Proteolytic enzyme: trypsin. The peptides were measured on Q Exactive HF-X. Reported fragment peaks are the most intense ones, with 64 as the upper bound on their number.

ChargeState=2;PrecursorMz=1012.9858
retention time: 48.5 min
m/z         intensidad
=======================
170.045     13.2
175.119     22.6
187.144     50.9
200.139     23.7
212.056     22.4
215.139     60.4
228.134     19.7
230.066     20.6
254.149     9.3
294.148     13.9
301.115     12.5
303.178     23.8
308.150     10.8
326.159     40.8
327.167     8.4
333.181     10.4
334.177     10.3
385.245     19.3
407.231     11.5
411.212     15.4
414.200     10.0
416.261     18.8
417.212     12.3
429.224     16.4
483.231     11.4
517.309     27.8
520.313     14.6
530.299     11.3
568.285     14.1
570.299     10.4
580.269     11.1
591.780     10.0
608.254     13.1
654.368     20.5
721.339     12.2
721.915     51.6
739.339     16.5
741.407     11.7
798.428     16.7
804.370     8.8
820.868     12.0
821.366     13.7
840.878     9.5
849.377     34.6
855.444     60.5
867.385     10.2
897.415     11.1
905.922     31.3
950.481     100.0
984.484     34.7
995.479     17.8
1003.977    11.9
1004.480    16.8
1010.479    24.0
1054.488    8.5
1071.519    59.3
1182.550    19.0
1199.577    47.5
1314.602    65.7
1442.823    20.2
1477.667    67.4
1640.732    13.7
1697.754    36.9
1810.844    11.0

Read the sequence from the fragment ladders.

The precursor appears at m/z 1012.9858 with charge 2+; its neutral mass is 2023.957 Da.

The y series goes from the C-terminus, and its starting value is water plus a proton (19.018):
y1 175.119: +156.101 = R
y2 303.178: +128.059 = Q
y3 416.261: +113.083 = L/I
y4 517.309: +101.048 = T
y5 654.368: +137.059 = H
y6 741.407: +87.039 = S
y7 798.428: +57.021 = G
y8 855.444: +57.016 = G
y9 984.484: +129.040 = E
y10 1071.519: +87.035 = S
y11 1199.577: +128.058 = Q
y12 1314.602: +115.025 = tentatively D
y13 1477.667: +163.065 = Y
y14 1640.732: +163.065 = Y
y15 1697.754: +57.022 = G
y16 1810.844: +113.090 = L/I
Subtract the last y ion from the whole peptide (MH+): 214.12 = a gap that fits L/I + T (order open)

Here is the b series, read from the N-terminus and starting from a proton (1.007):
b2 215.139: +214.132 = a gap that fits L/I + T (order open)
b4 385.245: +170.106 = a gap that fits A + V, or G + L/I (order open)

Putting the steps together: (214.132 Da)LGYY(115.025 Da)QSEGGSHTLQR. This is not a full sequence. Leu and Ile weigh the same, so both are written L.

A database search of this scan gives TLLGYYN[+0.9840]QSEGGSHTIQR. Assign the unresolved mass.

TL weighs 214.132, for the gap of 214.132.
N[+0.9840] weighs 115.027, for the gap of 115.025.
Its calculated mass is 2023.960 Da, and the precursor gives 2023.957.

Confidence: firm, 99%
Fragment assignments:
175.119 → y1
303.178 → y2
416.261 → y3
517.309 → y4
654.368 → y5
741.407 → y6
798.428 → y7
855.444 → y8
984.484 → y9
1071.519 → y10
1199.577 → y11
1314.602 → y12
1477.667 → y13
739.339 → y13^2+
1640.732 → y14
820.868 → y14^2+
1697.754 → y15
849.377 → y15^2+
1810.844 → y16
905.922 → y16^2+
215.139 → b2
385.245 → b4
1054.488 → y10-NH3
1182.550 → y11-NH3
591.780 → y11-NH3^2+
897.415 → y16-NH3^2+
530.299 → b5-H2O
187.144 → a2
1003.977 → p-H2O^2+
1004.480 → p-NH3^2+
334.177 → int. LGY
821.366 → y14^2+ 13C